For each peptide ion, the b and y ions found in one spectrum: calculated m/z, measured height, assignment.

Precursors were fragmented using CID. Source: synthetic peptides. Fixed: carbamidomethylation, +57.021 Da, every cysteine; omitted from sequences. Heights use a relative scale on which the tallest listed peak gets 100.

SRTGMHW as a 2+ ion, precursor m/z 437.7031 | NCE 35
205.097|20 [y1]
244.140|3 [b2]
267.129|1 [b5(2+)]
316.136|1 [y5(2+)]
335.658|100 [b6(2+)]
342.156|17 [y2]
394.187|2 [y6(2+)]
402.210|3 [b4]
473.197|1 [y3]
530.218|2 [y4]
533.250|46 [b5]
631.266|8 [y5]
670.309|88 [b6]
787.367|1 [y6]

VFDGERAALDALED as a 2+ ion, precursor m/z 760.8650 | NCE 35
247.144|1 [b2]
263.087|9 [y2]
362.171|2 [b3]
376.171|6 [y3]
388.190|1 [b7(2+)]
419.193|1 [b4]
447.209|6 [y4]
480.251|1 [b9(2+)]
487.251|1 [y9(2+)]
548.235|2 [b5]
562.235|12 [y5]
573.283|18 [b11(2+)]
580.283|11 [y11(2+)]
629.825|25 [b12(2+)]
637.797|31 [y12(2+)]
675.320|14 [y6]
694.346|100 [b13(2+)]
704.336|18 [b6]
711.331|7 [y13(2+)]
746.357|9 [y7]
775.373|8 [b7]
817.394|5 [y8]
846.410|20 [b8]
959.495|45 [b9]
973.495|4 [y9]
1074.521|23 [b10]
1102.537|1 [y10]
1145.559|29 [b11]
1159.559|4 [y11]
1258.643|49 [b12]
1274.586|11 [y12]
1387.685|1 [b13]

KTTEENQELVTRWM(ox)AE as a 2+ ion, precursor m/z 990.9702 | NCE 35
331.198|1 [b3]
366.133|4 [y3]
460.240|6 [b4]
511.260|1 [y8(2+)]
537.259|1 [b9(2+)]
552.212|15 [y4]
589.283|11 [b5]
637.317|2 [b11(2+)]
703.326|7 [b6]
708.313|41 [y5]
715.368|17 [b12(2+)]
761.354|3 [y12(2+)]
808.407|29 [b13(2+)]
809.361|100 [y6]
831.384|12 [b7]
876.399|12 [y14(2+)]
881.925|54 [b14(2+)]
908.429|81 [y7]
917.444|85 [b15(2+)]
960.427|52 [b8]
1021.514|41 [y8]
1073.511|31 [b9]
1150.556|29 [y9]
1172.579|59 [b10]
1273.627|18 [b11]
1278.615|17 [y10]
1392.658|31 [y11]
1429.728|30 [b12]
1521.700|19 [y12]
1615.807|7 [b13]
1650.743|7 [y13]
1751.791|11 [y14]
1762.843|1 [b14]
1833.880|1 [b15]
1852.838|8 [y15]

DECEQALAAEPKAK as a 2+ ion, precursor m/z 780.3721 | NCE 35
218.150|1 [y2]
245.077|3 [b2]
346.245|3 [y3]
405.107|10 [b3]
414.253|1 [y8(2+)]
443.298|79 [y4]
513.801|2 [y10(2+)]
534.150|9 [b4]
572.340|24 [y5]
578.322|1 [y11(2+)]
643.377|50 [y6]
658.337|28 [y12(2+)]
662.209|6 [b5]
671.801|1 [b12(2+)]
707.319|1 [b13(2+)]
714.414|100 [y7]
722.859|27 [y13(2+)]
733.246|27 [b6]
827.499|55 [y8]
846.330|21 [b7]
898.536|46 [y9]
917.367|20 [b8]
988.404|20 [b9]
1026.594|26 [y10]
1117.447|22 [b10]
1155.637|15 [y11]
1214.499|1 [b11]
1315.667|2 [y12]
1342.594|1 [b12]
1413.631|8 [b13]

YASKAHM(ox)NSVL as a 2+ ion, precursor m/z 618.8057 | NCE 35
231.170|2 [y2]
235.108|10 [b2]
261.140|1 [b5(2+)]
318.202|1 [y3]
322.140|4 [b3]
358.673|1 [y6(2+)]
394.192|1 [y7(2+)]
403.187|1 [b7(2+)]
432.245|2 [y4]
450.235|2 [b4]
458.239|2 [y8(2+)]
460.208|6 [b8(2+)]
501.755|15 [y9(2+)]
503.724|23 [b9(2+)]
521.272|26 [b5]
537.274|4 [y10(2+)]
553.258|100 [b10(2+)]
579.281|7 [y5]
658.331|12 [b6]
716.340|7 [y6]
787.377|5 [y7]
805.366|7 [b7]
915.472|2 [y8]
919.409|3 [b8]
1002.504|6 [y9]
1006.441|3 [b9]
1073.541|1 [y10]
1105.510|1 [b10]

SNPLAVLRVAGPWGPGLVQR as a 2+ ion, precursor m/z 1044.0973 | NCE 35
299.135|2 [b3]
303.178|3 [y2]
402.246|11 [y3]
412.219|13 [b4]
483.256|30 [b5]
511.311|8 [b10(2+)]
515.330|6 [y4]
533.793|6 [y10(2+)]
539.822|7 [b11(2+)]
569.312|4 [y11(2+)]
572.352|8 [y5]
582.325|23 [b6]
588.348|5 [b12(2+)]
669.404|37 [y6]
681.388|4 [b13(2+)]
695.409|13 [b7]
726.426|52 [y7]
753.439|5 [y14(2+)]
758.425|13 [b15(2+)]
838.491|22 [y16(2+)]
843.478|12 [b17(2+)]
851.510|63 [b8]
895.033|11 [y17(2+)]
912.505|20 [y8]
950.578|33 [b9]
1000.581|19 [y19(2+)]
1009.558|69 [y9]
1021.615|91 [b10]
1066.579|100 [y10]
1078.637|51 [b11]
1137.616|81 [y11]
1175.690|13 [b12]
1236.685|91 [y12]
1361.769|33 [b13]
1392.786|9 [y13]
1418.790|30 [b14]
1505.870|5 [y14]
1515.843|5 [b15]
1572.865|7 [b16]
1604.938|1 [y15]
1675.975|2 [y16]
1685.949|4 [b17]
1785.017|2 [b18]
1886.112|16 [y18]
1913.076|7 [b19]

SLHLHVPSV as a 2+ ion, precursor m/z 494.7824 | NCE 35
201.123|6 [b2]
205.118|7 [y2]
226.137|1 [b4(2+)]
302.171|88 [y3]
326.195|1 [y6(2+)]
338.182|8 [b3]
344.200|1 [b6(2+)]
392.727|18 [b7(2+)]
394.724|53 [y7(2+)]
401.239|11 [y4]
436.243|45 [b8(2+)]
451.266|8 [b4]
538.298|6 [y5]
588.325|14 [b5]
651.382|7 [y6]
687.394|100 [b6]
784.446|2 [b7]
788.441|6 [y7]
871.478|4 [b8]
901.525|1 [y8]

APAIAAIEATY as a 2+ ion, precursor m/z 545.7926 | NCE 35
169.097|1 [b2]
182.081|37 [y1]
240.134|6 [b3]
283.129|56 [y2]
353.218|7 [b4]
354.166|11 [y3]
424.255|11 [b5]
483.209|72 [y4]
495.293|23 [b6]
596.293|16 [y5]
608.377|88 [b7]
667.330|12 [y6]
737.419|24 [b8]
738.367|20 [y7]
808.456|38 [b9]
851.451|2 [y8]
909.504|100 [b10]
922.488|1 [y9]
1019.541|1 [y10]

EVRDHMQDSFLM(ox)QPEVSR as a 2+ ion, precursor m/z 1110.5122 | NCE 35
361.219|4 [y3]
385.219|4 [b3]
490.262|1 [y4]
500.246|18 [b4]
561.784|1 [y9(2+)]
587.315|8 [y5]
605.300|1 [y10(2+)]
623.269|1 [b10(2+)]
637.305|2 [b5]
715.373|4 [y6]
753.329|1 [b12(2+)]
768.346|1 [b6]
860.893|1 [y14(2+)]
862.409|2 [y7]
896.404|4 [b7]
918.406|2 [y15(2+)]
930.406|1 [b15(2+)]
975.493|1 [y8]
996.457|2 [y16(2+)]
1011.431|69 [b8]
1023.456|1 [b17(2+)]
1045.991|100 [y17(2+)]
1098.463|1 [b9]
1122.561|1 [y9]
1209.593|55 [y10]
1245.532|1 [b10]
1324.620|2 [y11]
1358.616|1 [b11]
1452.679|1 [y12]
1505.651|2 [b12]
1583.719|1 [y13]
1633.710|2 [b13]
1720.778|16 [y14]
1730.762|1 [b14]
1835.805|1 [y15]
1859.805|2 [b15]
1958.874|1 [b16]
1991.906|1 [y16]

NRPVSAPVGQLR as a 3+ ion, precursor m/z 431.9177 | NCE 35
136.079|1 [b2(2+)]
144.605|1 [y2(2+)]
175.119|1 [y1]
184.606|1 [b3(2+)]
208.634|1 [y3(2+)]
234.140|1 [b4(2+)]
237.145|1 [y4(2+)]
271.151|1 [b2]
277.656|1 [b5(2+)]
286.679|1 [y5(2+)]
288.203|1 [y2]
335.206|100 [y6(2+)]
361.701|19 [b7(2+)]
368.204|1 [b3]
370.724|4 [y7(2+)]
411.235|14 [b8(2+)]
414.240|2 [y8(2+)]
416.262|3 [y3]
439.746|3 [b9(2+)]
467.272|1 [b4]
473.283|19 [y4]
503.775|1 [b10(2+)]
512.301|1 [y10(2+)]
554.305|4 [b5]
560.317|1 [b11(2+)]
572.352|6 [y5]
590.352|1 [y11(2+)]
625.342|41 [b6]
669.404|16 [y6]
722.394|1 [b7]
740.441|1 [y7]
821.463|1 [b8]
827.473|1 [y8]
878.484|1 [b9]
1006.543|1 [b10]

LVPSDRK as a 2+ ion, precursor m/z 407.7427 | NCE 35
147.113|37 [y1]
213.160|27 [b2]
253.140|6 [y4(2+)]
301.666|7 [y5(2+)]
303.214|25 [y2]
310.213|9 [b3]
334.690|65 [b6(2+)]
351.201|100 [y6(2+)]
397.245|23 [b4]
418.241|5 [y3]
505.273|6 [y4]
512.271|4 [b5]
602.326|17 [y5]
668.373|50 [b6]
701.394|34 [y6]